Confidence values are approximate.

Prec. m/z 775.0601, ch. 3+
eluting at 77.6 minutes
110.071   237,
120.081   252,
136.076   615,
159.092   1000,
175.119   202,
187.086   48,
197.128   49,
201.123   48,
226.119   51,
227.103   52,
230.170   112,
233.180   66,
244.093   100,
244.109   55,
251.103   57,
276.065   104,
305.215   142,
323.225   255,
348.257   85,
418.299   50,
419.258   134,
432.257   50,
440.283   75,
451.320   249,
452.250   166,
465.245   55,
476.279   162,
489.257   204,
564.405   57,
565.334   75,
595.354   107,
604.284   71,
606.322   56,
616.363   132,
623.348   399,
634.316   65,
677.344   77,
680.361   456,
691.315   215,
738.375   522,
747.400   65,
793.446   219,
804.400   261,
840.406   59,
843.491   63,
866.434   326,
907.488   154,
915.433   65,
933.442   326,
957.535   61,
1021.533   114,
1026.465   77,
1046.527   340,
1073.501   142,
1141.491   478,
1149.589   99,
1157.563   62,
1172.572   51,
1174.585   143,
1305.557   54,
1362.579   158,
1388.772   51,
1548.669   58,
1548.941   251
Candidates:
1. (tmtpro)-M(ox)LDINNQQLELSDWQR: 99%
Explained intensity: 43% | Bond coverage: 14 of 15 | Taxon: Rattus norvegicus | Precursor neutral mass: 2322.158 Da | Order taken from the database: W14-Q15
Explained peaks: 159.092 (immonium W), 175.119 (y1), 305.215 (whole tag), 452.250 (b1), 489.257 (y3), 565.334 (b2), 604.284 (y4), 616.363 (b3-CH4SO), 680.361 (b3), 691.315 (y5), 793.446 (b4), 804.400 (y6), 843.491 (b5-CH4SO), 907.488 (b5), 915.433 (y7-H2O), 933.442 (y7), 957.535 (b6-CH4SO), 1021.533 (b6), 1046.527 (y8), 1149.589 (b7), 1157.563 (y9-NH3), 1174.585 (y9)

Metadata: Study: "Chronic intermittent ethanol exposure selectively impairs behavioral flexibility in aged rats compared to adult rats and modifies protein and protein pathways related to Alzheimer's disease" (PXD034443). The sample was sourced from Rattus norvegicus. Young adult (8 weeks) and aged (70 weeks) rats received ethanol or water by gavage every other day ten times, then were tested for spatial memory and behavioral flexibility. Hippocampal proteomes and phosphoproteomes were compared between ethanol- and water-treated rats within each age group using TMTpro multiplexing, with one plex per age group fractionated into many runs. Experimental condition: material: hippocampus; time: aged (70 weeks old at start); tmt mix: ethanol gavage and water gavage rats; fraction: 20. Protease for the digest: trypsin. The measurements were made on Q Exactive HF.